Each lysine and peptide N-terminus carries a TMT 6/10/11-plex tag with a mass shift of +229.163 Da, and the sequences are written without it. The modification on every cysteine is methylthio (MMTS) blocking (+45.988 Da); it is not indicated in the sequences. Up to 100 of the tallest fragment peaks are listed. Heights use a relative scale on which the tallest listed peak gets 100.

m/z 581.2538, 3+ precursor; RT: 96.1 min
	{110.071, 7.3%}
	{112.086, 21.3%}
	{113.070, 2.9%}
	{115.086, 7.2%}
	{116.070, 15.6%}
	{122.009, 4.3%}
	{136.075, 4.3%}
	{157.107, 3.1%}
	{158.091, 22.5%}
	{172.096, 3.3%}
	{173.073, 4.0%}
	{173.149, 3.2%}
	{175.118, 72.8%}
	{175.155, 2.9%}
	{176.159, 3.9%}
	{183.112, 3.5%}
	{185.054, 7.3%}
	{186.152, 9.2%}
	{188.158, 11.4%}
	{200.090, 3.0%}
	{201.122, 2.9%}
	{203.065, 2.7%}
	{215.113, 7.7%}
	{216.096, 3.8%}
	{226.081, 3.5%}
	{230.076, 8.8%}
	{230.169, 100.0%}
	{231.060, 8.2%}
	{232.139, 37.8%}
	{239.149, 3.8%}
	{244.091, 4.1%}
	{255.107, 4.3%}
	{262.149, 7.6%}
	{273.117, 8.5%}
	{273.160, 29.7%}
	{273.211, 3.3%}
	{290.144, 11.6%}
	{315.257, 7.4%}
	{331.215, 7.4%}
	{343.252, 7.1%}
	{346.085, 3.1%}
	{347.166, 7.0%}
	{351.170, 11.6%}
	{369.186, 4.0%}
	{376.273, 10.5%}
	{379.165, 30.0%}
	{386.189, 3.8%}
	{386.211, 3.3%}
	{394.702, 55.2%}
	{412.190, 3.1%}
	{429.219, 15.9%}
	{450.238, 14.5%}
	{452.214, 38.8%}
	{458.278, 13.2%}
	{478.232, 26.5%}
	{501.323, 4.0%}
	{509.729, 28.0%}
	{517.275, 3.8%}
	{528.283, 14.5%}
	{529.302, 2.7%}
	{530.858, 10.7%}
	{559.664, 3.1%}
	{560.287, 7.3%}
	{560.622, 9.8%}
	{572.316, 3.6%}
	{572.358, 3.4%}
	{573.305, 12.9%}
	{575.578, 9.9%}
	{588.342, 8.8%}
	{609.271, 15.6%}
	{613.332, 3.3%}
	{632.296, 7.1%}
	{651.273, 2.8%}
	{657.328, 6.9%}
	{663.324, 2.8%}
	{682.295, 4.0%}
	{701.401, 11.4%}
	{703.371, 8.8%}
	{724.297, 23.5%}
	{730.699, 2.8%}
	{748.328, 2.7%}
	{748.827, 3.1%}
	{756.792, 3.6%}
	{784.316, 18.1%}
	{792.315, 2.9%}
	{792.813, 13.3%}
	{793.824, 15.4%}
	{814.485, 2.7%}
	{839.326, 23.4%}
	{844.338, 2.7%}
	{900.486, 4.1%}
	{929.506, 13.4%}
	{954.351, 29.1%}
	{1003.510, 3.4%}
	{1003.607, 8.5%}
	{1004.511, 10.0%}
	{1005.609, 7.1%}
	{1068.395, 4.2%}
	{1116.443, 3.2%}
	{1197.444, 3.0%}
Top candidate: CVMDDDNEVRDR (0.99)
Formula: C64[13C]4H113N20[15N]O26S3 | Precursor mass error: -2.1 ppm | Backbone bonds with an ion: 10 of 11 | Neutral mass: 1740.740 Da
Fragment matches: y1 +R at 175.118 | y2 +D at 290.144 | y4^2 +VR at 273.160 | y6^2 +NE at 394.702 | y7^2 +D at 452.214 | y8^2 +D at 509.729 | y11^2 +VMD at 682.295 | b1 +C at 379.165 | b2 +V at 478.232 | b3 +M at 609.271 | b4 +D at 724.297 | b5 +D at 839.326 | b6 +D at 954.351 | b7 +N at 1068.395 | b8 +E at 1197.444 | b11^2 +VRD at 784.316 | y1-H2O at 157.107 | y1-NH3 at 158.091 | y2-NH3 at 273.117 | y3-NH3 at 429.219 | y3-NH3^2 at 215.113 | y4-NH3 at 528.283 | y5-NH3 at 657.328 | y6-NH3^2 at 386.189 | y9-NH3 at 1116.443 | a1 at 351.170 | a2 at 450.238 | parent-NH3^3 at 575.578 | int. DD-CO at 203.065 | int. NE-CO at 216.096 | int. NE-H2O at 226.081 | int. DN at 230.076 | int. DD at 231.060 | int. NE at 244.091 | int. DDD at 346.085 | R-NH3 immonium at 112.086 | cleaved tag at 230.169

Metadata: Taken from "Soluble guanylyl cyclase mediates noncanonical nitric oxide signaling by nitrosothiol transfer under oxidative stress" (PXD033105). Organisms in this study: Mus musculus and Rattus norvegicus. Digestion: trypsin. Spectrometer: Q Exactive HF.